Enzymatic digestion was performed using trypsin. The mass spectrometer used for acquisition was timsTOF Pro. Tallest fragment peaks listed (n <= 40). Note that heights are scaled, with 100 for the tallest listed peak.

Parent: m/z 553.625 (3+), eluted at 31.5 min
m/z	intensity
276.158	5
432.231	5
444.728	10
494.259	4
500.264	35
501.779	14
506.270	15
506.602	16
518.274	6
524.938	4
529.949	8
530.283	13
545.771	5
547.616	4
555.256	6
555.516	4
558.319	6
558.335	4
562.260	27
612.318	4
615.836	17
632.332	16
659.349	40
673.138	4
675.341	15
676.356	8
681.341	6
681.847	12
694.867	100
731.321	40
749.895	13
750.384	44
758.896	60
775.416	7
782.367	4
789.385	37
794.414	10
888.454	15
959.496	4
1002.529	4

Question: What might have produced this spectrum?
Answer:
- AAQASDLEKIQLDEK (0.99)

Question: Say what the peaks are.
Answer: 276.158: y2 | 501.779: y8++ | 506.270: y13+++ | 506.602: y13+++ 13C | 529.949: y14+++ | 530.283: y14+++ 13C | 547.616: prec-H2O+++ | 558.319: y9++ | 615.836: y10++ | 632.332: y5 | 659.349: y11++ | 694.867: y12++ | 749.895: y13-H2O++ | 750.384: y13-NH3++ | 758.896: y13++ | 794.414: y14++